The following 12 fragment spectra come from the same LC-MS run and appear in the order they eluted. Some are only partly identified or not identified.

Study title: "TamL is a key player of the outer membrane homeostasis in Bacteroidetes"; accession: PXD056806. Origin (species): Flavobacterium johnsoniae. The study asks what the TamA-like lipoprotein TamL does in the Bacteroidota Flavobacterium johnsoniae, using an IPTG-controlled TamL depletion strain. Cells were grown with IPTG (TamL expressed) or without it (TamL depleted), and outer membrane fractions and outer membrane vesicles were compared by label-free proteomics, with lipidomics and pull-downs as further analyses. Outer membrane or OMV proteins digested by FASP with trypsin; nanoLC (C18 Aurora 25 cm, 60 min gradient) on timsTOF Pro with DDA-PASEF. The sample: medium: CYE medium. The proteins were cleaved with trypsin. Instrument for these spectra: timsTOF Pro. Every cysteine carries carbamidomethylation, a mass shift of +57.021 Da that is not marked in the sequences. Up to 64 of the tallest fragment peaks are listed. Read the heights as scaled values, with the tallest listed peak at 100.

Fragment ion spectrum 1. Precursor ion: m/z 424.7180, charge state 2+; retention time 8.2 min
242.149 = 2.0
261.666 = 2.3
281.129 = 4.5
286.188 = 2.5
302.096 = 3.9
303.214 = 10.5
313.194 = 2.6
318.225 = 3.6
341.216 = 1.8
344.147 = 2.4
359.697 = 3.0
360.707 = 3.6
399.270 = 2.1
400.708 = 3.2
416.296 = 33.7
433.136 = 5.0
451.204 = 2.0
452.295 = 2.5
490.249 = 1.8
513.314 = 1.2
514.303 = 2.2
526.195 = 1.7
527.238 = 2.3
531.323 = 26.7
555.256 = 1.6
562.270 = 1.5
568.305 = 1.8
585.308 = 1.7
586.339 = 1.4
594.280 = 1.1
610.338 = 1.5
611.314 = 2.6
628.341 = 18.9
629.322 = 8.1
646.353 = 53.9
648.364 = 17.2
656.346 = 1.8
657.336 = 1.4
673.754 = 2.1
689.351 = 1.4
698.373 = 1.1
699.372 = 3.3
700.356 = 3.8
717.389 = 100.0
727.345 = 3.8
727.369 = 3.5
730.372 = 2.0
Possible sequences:
#1 MADDLKR (99%)
PTMs: none
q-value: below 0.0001
Observed mass: 847.421 Da
Ion assignments: y2 (303.214), y3 (416.296), y4 (531.323), y5 (646.353), y6 (717.389), b4 (433.136), y2-NH3 (286.188), y3-NH3 (399.270), y4-H2O (513.314), y4-NH3 (514.303), y5-H2O (628.341), y5-NH3 (629.322), y6-H2O (699.372), y6-NH3 (700.356), int(ADD) (302.096), int(DDL) (344.147)

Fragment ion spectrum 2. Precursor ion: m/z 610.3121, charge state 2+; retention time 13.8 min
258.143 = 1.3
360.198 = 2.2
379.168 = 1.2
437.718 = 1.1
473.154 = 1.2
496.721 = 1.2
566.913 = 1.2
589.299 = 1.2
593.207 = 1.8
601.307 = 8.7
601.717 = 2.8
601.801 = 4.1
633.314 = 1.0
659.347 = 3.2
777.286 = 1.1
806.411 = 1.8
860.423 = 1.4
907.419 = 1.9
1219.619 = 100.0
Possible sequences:
#1 QREFAVEGQR (90%)
PTMs: none
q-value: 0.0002
Observed mass: 1218.610 Da
Ion assignments: y3 (360.198), y6 (659.347), y7 (806.411), b7 (860.423), parent-H2O^2 (601.307), parent-NH3^2 (601.801), parent (1219.619)

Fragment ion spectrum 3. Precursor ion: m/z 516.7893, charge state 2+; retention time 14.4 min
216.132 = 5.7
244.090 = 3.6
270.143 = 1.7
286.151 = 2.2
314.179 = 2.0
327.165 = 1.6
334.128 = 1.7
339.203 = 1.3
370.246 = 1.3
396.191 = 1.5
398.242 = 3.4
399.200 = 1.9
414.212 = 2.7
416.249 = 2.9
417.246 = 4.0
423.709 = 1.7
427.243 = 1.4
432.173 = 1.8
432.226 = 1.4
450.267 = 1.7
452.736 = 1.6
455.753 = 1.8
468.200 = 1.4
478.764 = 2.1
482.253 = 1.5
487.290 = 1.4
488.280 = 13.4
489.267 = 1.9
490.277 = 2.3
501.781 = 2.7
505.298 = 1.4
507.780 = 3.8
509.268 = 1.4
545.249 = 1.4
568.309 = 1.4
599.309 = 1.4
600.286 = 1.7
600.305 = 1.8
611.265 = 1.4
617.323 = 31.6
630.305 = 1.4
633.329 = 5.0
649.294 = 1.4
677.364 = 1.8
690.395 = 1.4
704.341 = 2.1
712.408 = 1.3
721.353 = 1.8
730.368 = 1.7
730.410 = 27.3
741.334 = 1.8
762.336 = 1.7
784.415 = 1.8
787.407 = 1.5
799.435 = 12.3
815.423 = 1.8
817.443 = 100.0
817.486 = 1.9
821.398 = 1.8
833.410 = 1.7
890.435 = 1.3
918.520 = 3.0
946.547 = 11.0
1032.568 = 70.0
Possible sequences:
#1 SKSLEAIER (99%)
PTMs: none
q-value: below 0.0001
Observed mass: 1031.564 Da
Ion assignments: y3 (417.246), y4 (488.280), y5 (617.323), y6 (730.410), y7 (817.443), b2 (216.132), b4 (416.249), y2-H2O (286.151), y5-NH3 (600.305), y6-H2O (712.408), y7-H2O (799.435), b4-H2O (398.242), b6-NH3 (599.309), parent-H2O^2 (507.780), parent (1032.568)

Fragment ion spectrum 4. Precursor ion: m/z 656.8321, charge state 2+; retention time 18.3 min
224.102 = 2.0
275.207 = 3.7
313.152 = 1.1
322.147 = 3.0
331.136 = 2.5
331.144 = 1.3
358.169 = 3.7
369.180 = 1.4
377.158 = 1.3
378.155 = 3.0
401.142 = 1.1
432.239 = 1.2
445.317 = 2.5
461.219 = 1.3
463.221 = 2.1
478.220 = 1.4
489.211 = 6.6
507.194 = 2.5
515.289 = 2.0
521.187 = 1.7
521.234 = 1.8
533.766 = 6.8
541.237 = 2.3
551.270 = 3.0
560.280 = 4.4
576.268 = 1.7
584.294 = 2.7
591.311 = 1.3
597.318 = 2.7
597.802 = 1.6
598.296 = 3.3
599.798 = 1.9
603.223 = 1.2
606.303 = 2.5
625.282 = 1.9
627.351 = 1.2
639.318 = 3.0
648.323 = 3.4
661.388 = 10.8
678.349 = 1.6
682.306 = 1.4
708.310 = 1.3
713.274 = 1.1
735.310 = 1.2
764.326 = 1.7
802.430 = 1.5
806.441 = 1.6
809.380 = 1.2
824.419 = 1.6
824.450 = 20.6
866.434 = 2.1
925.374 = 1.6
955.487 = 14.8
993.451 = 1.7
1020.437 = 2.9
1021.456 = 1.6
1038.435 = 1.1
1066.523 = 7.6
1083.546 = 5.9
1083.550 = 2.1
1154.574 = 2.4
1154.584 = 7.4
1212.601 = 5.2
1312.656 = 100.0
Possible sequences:
#1 TGAQMYTDGIKK (99%)
PTMs: none
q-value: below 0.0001
Observed mass: 1311.650 Da
Ion assignments: y2 (275.207), y4 (445.317), y6 (661.388), y7 (824.450), y8 (955.487), y9 (1083.550), y10 (1154.584), y11^2 (606.303), b4 (358.169), b5 (489.211), b9 (925.374), y7-H2O (806.441), y9-NH3 (1066.523), y9-NH3^2 (533.766), y11-NH3^2 (597.802), b7-H2O (735.310), b10-H2O (1020.437), a5 (461.219), parent-NH3^2 (648.323), parent (1312.656), int(AQM) (331.144)

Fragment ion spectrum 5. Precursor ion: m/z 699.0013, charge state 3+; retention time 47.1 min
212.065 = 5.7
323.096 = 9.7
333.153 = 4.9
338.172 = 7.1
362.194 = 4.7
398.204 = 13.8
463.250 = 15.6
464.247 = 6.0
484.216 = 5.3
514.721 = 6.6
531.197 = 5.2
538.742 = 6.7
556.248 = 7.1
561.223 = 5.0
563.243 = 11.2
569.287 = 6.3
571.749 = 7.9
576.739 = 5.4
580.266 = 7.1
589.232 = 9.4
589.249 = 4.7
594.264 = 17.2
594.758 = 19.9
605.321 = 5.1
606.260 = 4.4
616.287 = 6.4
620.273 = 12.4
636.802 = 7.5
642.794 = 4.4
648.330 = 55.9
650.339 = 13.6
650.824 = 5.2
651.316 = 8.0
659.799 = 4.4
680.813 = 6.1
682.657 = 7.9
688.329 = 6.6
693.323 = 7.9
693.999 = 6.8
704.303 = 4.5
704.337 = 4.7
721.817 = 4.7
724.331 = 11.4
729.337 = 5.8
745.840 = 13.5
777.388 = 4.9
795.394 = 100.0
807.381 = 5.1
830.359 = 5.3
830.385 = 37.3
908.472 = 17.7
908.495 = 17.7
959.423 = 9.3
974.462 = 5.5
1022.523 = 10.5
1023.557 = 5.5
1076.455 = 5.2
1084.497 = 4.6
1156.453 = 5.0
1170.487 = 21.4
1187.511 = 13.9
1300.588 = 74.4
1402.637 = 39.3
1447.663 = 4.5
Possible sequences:
#1 RMGEDIQENNLFGQTNTK (90%)
PTMs: none
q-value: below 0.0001
Observed mass: 2093.982 Da
Ion assignments: y4 (463.250), y6 (648.330), y7 (795.394), y7^2 (398.204), y8 (908.472), y9 (1022.523), b5 (589.232), b7 (830.385), b8 (959.423), b10 (1187.511), b10^2 (594.264), b11 (1300.588), b12 (1447.663), b12^2 (724.331), y7-H2O (777.388), y12-H2O^2 (688.329), b10-NH3 (1170.487), parent-NH3^3 (693.323), int(FGQ) (333.153)

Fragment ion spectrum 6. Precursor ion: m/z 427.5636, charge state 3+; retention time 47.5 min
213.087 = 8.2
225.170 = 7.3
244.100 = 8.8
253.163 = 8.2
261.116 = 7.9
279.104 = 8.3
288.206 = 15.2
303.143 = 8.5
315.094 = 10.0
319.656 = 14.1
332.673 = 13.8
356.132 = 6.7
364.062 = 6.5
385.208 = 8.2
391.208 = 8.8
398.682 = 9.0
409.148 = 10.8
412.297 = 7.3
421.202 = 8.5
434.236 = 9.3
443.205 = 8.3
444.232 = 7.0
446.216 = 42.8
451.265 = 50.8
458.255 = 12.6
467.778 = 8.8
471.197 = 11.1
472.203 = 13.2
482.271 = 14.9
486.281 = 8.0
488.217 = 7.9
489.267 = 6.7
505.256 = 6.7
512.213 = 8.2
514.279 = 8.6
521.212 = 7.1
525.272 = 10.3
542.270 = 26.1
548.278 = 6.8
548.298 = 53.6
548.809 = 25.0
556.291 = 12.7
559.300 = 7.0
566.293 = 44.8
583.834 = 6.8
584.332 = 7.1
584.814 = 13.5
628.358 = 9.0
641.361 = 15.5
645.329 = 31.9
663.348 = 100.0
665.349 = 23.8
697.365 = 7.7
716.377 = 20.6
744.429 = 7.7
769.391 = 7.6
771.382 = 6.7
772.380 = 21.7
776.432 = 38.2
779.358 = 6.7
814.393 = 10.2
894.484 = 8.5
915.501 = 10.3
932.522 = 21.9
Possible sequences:
#1 NAYRIPDYIR (99%)
PTMs: none
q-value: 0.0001
Observed mass: 1279.669 Da
Ion assignments: y2 (288.206), y3 (451.265), y4 (566.293), y5 (663.348), y6 (776.432), y7 (932.522), y8^2 (548.298), b4 (505.256), y3-NH3 (434.236), y4-H2O (548.278), y5-H2O (645.329), y7-NH3 (915.501), y7-NH3^2 (458.255), b4-NH3 (488.217), b6-H2O (697.365), int(PD) (213.087), int(AYR) (391.208), int(RIPD) (482.271)

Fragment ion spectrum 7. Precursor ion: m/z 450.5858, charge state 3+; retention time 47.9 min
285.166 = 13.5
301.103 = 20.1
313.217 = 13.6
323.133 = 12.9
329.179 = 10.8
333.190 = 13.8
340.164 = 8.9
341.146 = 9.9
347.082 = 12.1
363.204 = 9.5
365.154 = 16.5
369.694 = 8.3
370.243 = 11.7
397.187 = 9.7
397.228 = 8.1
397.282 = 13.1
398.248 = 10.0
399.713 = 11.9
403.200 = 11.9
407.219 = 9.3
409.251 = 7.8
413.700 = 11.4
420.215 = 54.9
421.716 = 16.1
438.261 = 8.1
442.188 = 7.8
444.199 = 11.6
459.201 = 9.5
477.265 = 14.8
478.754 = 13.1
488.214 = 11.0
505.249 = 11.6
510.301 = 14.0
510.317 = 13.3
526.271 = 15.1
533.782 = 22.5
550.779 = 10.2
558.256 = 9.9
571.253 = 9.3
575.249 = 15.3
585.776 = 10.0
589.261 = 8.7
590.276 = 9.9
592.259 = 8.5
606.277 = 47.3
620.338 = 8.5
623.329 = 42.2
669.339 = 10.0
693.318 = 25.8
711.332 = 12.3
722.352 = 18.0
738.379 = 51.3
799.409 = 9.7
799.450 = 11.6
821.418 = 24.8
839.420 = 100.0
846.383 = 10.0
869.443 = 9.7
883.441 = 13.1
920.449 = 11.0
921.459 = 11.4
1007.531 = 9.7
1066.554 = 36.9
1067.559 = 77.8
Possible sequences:
#1 LGLGGITNDKFSK (90%)
PTMs: none
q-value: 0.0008
Observed mass: 1348.736 Da
Ion assignments: y6 (738.379), y6^2 (369.694), y7 (839.420), y7^2 (420.215), y10 (1066.554), y10^2 (533.782), y3-H2O (363.204), y7-H2O (821.418)

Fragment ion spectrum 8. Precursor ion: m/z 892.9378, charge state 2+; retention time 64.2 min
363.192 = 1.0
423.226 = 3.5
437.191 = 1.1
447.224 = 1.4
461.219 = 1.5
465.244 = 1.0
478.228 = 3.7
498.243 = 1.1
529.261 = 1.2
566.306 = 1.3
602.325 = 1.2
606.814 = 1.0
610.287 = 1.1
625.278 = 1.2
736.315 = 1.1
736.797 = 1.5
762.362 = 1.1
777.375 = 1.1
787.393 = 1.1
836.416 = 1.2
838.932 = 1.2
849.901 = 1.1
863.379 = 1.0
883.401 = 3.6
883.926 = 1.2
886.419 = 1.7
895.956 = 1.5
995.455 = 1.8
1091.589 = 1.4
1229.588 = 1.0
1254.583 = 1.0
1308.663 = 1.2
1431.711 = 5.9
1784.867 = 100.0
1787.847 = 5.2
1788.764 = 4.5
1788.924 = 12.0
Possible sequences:
#1 KAYDSEGAQLIADFEK (60%)
Observed mass: 1783.861 Da
Ion assignments: y3 (423.226), y10 (1091.589), b4 (478.228), parent-H2O^2 (883.926), parent (1784.867)

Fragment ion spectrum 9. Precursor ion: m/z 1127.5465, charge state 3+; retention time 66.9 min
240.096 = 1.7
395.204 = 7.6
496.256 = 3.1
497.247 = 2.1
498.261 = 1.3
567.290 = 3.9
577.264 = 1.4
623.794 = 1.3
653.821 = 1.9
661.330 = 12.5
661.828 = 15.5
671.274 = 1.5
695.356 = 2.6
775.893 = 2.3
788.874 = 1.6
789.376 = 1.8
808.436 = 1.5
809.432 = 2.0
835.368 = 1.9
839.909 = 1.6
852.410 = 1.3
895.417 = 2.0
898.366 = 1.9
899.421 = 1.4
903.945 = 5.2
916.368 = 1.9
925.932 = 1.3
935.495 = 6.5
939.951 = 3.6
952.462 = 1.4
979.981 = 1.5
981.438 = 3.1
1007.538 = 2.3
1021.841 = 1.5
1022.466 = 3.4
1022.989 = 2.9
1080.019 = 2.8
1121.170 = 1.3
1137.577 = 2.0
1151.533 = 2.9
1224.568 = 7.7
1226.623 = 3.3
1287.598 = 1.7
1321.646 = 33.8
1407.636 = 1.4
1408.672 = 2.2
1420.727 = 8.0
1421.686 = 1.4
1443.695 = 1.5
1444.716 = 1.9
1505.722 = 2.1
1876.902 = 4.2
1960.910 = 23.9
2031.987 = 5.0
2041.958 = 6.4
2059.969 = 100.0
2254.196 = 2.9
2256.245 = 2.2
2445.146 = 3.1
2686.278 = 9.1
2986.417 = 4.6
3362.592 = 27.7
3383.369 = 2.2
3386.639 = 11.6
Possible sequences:
#1 TGALDHNLIAGYDYAQEQVPSGGSQLQATGYR (90%)
PTMs: none
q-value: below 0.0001
Observed mass: 3379.618 Da
Ion assignments: y3 (395.204), y4 (496.256), y5 (567.290), y6 (695.356), y7 (808.436), y11 (1137.577), y13 (1321.646), y13^2 (661.330), y14 (1420.727), y18 (1876.902), b9 (935.495), b12 (1226.623), b16^2 (852.410), b18 (1960.910), b19 (2059.969), b24 (2445.146), b26 (2686.278), b29 (2986.417), b6-H2O (577.264), b19-H2O (2041.958), a19 (2031.987), y13^2 13C (661.828)

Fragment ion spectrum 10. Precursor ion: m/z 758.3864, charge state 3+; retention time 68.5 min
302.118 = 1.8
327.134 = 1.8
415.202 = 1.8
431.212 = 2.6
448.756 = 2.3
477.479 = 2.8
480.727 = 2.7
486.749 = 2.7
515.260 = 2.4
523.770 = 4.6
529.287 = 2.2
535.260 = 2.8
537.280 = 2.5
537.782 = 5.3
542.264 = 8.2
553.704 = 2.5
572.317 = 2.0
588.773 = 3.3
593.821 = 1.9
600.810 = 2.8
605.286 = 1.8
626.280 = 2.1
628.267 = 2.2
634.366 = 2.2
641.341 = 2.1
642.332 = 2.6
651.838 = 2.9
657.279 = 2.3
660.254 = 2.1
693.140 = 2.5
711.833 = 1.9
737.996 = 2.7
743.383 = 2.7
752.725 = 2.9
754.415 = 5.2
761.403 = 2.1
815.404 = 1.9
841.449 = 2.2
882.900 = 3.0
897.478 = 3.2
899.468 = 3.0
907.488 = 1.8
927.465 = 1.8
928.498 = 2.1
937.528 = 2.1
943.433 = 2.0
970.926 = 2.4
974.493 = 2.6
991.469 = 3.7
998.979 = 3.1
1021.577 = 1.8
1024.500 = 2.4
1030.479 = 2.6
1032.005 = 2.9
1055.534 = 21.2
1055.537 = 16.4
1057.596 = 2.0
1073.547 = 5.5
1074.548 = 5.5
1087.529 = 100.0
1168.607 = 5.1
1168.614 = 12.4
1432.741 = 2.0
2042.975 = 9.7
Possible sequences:
#1 IQHYVLSMTIPNDEVDAVTK (90%)
PTMs: none
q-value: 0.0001
Observed mass: 2272.137 Da
Ion assignments: y7 (761.403), y10 (1087.529), y11^2 (600.810), b4 (542.264), b5 (641.341), b6 (754.415), b7 (841.449), b8^2 (486.749), b9 (1073.547), b9^2 (537.280), b10^2 (593.821), b11^2 (642.332), y7-H2O (743.383), y10-H2O^2 (535.260), b9-H2O (1055.534), b10-H2O (1168.614), parent-NH3^3 (752.725), b9 13C (1074.548)

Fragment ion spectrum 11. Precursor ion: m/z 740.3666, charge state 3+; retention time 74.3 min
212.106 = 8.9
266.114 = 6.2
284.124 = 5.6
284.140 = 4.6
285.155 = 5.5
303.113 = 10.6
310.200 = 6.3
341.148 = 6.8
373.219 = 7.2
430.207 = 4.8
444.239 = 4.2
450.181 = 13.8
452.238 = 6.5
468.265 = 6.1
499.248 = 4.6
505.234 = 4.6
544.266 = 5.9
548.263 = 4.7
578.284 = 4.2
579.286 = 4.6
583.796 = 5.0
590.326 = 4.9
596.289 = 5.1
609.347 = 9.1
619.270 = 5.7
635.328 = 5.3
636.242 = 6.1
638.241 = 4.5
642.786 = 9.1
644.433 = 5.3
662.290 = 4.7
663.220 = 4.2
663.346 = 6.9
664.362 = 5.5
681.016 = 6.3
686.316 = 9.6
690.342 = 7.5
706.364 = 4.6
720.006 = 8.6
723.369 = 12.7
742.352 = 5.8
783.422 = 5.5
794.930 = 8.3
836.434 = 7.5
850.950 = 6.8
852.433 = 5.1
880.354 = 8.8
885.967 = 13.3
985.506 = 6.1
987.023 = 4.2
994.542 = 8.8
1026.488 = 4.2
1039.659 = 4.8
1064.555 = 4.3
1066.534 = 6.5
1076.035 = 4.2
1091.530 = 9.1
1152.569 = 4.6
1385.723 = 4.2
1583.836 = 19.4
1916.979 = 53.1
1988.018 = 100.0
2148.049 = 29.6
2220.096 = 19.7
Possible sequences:
#1 ACAFADPFKFEVLDDKAFK (99%)
PTMs: only the fixed ones
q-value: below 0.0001
Observed mass: 2218.078 Da
Ion assignments: y6 (723.369), y8^2 (468.265), y9 (1064.555), y13 (1583.836), y16 (1916.979), y17 (1988.018), y17^3 (663.346), y18 (2148.049), b3 (303.113), b4 (450.181), b6 (636.242), b8 (880.354), b11^2 (642.786), y5-H2O (590.326), y13-H2O^2 (783.422), y17-H2O^2 (985.506), int(ADP) (284.124)

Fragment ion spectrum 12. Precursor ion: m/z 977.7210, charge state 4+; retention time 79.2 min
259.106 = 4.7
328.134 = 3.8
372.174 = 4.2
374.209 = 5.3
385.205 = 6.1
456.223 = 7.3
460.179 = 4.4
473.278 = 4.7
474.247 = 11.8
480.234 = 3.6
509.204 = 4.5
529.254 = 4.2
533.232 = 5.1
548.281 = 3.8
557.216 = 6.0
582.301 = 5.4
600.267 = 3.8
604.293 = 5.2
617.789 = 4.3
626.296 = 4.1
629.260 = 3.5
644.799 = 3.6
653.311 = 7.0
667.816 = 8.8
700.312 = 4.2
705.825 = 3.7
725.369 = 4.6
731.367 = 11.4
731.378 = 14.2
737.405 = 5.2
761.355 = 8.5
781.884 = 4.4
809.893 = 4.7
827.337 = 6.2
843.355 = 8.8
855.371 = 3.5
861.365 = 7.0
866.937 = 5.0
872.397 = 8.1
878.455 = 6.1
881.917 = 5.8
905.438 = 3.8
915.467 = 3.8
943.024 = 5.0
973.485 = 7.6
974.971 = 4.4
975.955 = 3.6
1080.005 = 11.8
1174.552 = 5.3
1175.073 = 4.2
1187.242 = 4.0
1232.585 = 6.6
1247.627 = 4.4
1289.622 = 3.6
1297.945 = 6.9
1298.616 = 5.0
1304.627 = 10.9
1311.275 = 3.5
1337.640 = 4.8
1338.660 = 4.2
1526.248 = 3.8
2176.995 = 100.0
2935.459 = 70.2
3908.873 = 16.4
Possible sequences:
#1 GNSSVSNSQPLYVIDGIPMLNSGSGQPNDTFGSLAGGNR (60%)
Observed mass: 3906.855 Da
Ion assignments: y5 (474.247), y8 (731.378), y9 (878.455), y13^2 (653.311), y20^2 (974.971), y22 (2176.995), y27^2 (1337.640), b3 (259.106), b9 (861.365), y13-NH3^2 (644.799), y22-H2O^2 (1080.005), b7-NH3 (629.260), b9-H2O (843.355), int(PLY) (374.209), int(VIDG) (385.205), int(PMLN) (456.223), int(PLYV) (473.278)